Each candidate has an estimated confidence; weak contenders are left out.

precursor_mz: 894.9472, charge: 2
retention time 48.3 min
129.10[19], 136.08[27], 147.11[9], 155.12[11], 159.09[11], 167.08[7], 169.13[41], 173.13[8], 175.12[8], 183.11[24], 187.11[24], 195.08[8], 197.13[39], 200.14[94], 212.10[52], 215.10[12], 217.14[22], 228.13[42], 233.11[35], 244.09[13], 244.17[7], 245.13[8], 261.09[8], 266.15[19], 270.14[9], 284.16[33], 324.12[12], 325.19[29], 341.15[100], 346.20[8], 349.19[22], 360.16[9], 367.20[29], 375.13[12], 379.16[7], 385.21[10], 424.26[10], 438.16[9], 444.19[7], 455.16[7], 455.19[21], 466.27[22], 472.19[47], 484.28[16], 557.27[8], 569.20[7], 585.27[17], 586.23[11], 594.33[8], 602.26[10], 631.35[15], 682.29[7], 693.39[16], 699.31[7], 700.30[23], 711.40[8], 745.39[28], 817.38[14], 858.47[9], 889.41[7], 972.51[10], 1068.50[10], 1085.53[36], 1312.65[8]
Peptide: NLPVSTVFNPNEMIDV, very high
PTMs: none
Molecular formula: C79H125N19O26S
Calculated monoisotopic mass: 1787.8764 Da
Backbone bonds with an ion: 9 of 15
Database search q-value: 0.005
From protein: 60S ribosomal protein L3 (PF3D7_1027800, Q8IJC6)
Position in protein: 199-214
Species: Plasmodium falciparum
Precursor neutral mass: 1787.880 Da
Cleavage: one end was not made by the enzyme
Order taken from the database: N1-L2, S5-V7, P10-E12, D15-V16
Marked peaks:
a2+	200.14
y2-H2O+	215.10
b2+	228.13
y2+	233.11
internal PVS-H2O	266.15
internal PVS	284.16
b3+	325.19
internal PNE	341.15
y3+	346.20
internal MID	360.16
internal NEM	375.13
internal PVST	385.21
b4+	424.26
internal NPNE	455.19
internal PNEM	472.19
internal PVSTV	484.28
internal PNEMI	585.27
b6-H2O+	594.33
internal PVSTVF	631.35
b7-H2O+	693.39
internal PNEMID	700.30
b7+	711.40
y7+	817.38
b8+	858.47
b9+	972.51
b12+	1312.65

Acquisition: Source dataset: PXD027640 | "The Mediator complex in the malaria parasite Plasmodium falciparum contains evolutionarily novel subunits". Organism(s): Plasmodium falciparum 3D7. Proteins were digested with trypsin. Recorded on Q Exactive.